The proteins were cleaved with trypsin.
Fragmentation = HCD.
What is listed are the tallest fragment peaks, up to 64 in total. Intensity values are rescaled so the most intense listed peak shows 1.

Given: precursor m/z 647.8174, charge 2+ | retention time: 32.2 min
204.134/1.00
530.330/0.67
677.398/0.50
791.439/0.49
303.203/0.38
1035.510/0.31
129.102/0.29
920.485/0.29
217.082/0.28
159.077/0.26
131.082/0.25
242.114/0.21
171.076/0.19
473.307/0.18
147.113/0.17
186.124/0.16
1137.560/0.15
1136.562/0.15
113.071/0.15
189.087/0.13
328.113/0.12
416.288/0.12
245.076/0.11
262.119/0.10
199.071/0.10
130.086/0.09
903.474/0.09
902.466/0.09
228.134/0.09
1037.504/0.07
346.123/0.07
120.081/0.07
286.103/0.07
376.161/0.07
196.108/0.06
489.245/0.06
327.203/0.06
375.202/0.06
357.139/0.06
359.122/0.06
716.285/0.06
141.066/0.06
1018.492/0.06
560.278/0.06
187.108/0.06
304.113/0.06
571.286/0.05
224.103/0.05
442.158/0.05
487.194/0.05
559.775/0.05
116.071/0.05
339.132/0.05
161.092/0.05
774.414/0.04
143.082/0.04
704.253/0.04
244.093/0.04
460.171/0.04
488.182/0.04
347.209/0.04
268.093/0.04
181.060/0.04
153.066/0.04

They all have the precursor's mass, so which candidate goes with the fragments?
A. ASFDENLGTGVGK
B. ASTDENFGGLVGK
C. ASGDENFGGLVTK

Answer: B

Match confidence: 99%
Assigned peaks:
120.081 → imm F
129.102 → y1-H2O
130.086 → y1-NH3
131.082 → a2
141.066 → b2-H2O
147.113 → y1
159.077 → b2
161.092 → internal-ST-CO
171.076 → internal-ST-H2O
186.124 → y2-H2O
187.108 → y2-NH3
189.087 → internal-ST
199.071 → internal-TD-H2O
204.134 → y2
217.082 → internal-TD
228.134 → internal-GGL
242.114 → b3-H2O
244.093 → internal-EN
245.076 → internal-DE
262.119 → internal-NF
286.103 → internal-STD-H2O
303.203 → y3
304.113 → internal-STD
327.203 → internal-GGLV
328.113 → internal-TDE-H2O
346.123 → internal-TDE
357.139 → b4-H2O
359.122 → internal-DEN
375.202 → internal-FGGL
376.161 → internal-NFGG
416.288 → y4
460.171 → internal-TDEN
473.307 → y5
530.330 → y6
559.775 → y11-H2O^2+
560.278 → y11-H2O^2+ isotope
677.398 → y7
774.414 → y8-NH3
791.439 → y8
902.466 → y9-H2O
903.474 → y9-H2O isotope
920.485 → y9
1018.492 → y10-NH3
1035.510 → y10
1136.562 → y11
1137.560 → y11 isotope